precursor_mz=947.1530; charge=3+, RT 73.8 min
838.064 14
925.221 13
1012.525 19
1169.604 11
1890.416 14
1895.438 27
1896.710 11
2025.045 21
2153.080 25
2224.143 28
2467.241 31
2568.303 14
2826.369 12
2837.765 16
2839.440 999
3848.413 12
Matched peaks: 1012.525 [y18++], 2153.080 [y19], 2224.143 [y20], 2839.440 [parent]
Leading candidate: SGKTELAEPIAIRPTSETVM[Oxidation]YPAYAK
Assignment confidence: low, 60%
Neutral mass: 2838.437 Da

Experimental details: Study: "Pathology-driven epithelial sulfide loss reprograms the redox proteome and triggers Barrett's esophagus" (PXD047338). Sample origin: Homo sapiens. Conditions of this sample: material: esophageal biopsy. For digestion, trypsin was used. The instrument was timsTOF Pro 2.